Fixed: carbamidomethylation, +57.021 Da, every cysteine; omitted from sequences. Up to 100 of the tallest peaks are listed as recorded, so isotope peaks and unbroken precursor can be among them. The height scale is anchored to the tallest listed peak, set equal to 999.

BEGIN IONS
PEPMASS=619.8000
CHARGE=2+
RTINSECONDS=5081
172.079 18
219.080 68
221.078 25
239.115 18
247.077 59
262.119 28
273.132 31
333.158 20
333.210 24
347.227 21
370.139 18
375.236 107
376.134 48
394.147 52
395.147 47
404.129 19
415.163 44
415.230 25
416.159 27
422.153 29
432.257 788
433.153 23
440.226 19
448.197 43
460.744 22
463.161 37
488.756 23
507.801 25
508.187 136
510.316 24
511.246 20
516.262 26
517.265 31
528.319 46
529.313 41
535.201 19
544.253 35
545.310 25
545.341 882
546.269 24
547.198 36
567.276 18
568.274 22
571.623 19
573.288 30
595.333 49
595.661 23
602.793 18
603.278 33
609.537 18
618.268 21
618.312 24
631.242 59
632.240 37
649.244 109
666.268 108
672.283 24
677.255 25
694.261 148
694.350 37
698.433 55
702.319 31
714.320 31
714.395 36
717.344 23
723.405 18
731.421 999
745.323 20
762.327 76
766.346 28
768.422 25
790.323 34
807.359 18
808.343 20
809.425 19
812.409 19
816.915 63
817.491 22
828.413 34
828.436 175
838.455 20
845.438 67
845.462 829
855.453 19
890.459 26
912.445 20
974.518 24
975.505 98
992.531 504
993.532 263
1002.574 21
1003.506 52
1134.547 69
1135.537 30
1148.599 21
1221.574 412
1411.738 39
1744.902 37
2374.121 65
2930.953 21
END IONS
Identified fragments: 219.080: a2+, 247.077: b2+, 262.119: internal-FN, 375.236: y3+, 376.134: b3-H2O+, 394.147: b3+, 415.230: y4-NH3+, 432.257: y4+, 448.197: internal-FNW, 508.187: b4+, 528.319: y5-NH3+, 545.341: y5+, 666.268: a5+, 694.261: b5+, 714.395: y6-NH3+, 731.421: y6+, 790.323: b6-NH3+, 807.359: b6+, 828.436: y7-NH3+, 845.462: y7+, 974.518: y8-H2O+, 975.505: y8-NH3+, 992.531: y8+, 993.532: y8+ 13C
Possible sequences:
#1 DMFNWIGSIR (0.99)
Formula: C56H83N15O15S
Theoretical neutral mass: 1237.5914 Da
Precursor error: -4.8 ppm
Bond coverage: 6 of 9
From protein: E2 ubiquitin-conjugating enzyme (EDS130_LOCUS27253, A0A814Z4Q5)
Location: 19-28

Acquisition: Species: Adineta vaga. The protein sample was treated with trypsin for digestion. Spectrometer: timsTOF Pro.